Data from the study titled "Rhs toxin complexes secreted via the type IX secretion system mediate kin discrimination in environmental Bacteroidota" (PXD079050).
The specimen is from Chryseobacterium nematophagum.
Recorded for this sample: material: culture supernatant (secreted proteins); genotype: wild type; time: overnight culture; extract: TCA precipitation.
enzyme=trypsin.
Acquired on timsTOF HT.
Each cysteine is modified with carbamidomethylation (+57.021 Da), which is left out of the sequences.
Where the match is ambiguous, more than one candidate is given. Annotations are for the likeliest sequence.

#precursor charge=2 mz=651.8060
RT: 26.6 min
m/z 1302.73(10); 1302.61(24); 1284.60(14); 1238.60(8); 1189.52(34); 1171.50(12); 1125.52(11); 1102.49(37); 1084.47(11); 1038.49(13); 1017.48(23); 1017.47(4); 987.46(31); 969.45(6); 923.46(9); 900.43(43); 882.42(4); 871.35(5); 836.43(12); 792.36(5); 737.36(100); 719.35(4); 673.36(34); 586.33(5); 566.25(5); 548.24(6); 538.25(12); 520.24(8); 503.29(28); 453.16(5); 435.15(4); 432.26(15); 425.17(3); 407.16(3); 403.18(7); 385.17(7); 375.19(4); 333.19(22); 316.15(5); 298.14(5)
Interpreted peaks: 333.19 -> y3 +TGR, 432.26 -> y4 +V, 503.29 -> y5 +A, 737.36 -> y7 +SM(+15.99), 900.43 -> y8 +Y, 987.46 -> y9 +S, 1102.49 -> y10 +D, 1189.52 -> y11 +S, 316.15 -> b3 +LSD, 403.18 -> b4 +S, 566.25 -> b5 +Y, 871.35 -> b8 +SM(+15.99)A, 586.33 -> y6-CH4SO, 673.36 -> y7-CH4SO, 719.35 -> y7-H2O, 836.43 -> y8-CH4SO, 882.42 -> y8-H2O, 923.46 -> y9-CH4SO, 969.45 -> y9-H2O, 1038.49 -> y10-CH4SO, 1084.47 -> y10-H2O, 1125.52 -> y11-CH4SO, 1171.50 -> y11-H2O, 298.14 -> b3-H2O, 385.17 -> b4-H2O, 548.24 -> b5-H2O, 375.19 -> a4, 538.25 -> a5, 1302.61 -> precursor, 453.16 -> internal SDSY
Proposed peptide: LSDSYSM(+15.99)AVTGR
Match probability: 99%
Lower-ranked matches: none found
Molecular formula: C53H87N15O21S | Bonds covered: 8 of 11 | Protein's organism: Chryseobacterium nematophagum | Observed mass: 1301.597 Da | Residues whose order the peaks leave open: S6-M7, T10-R12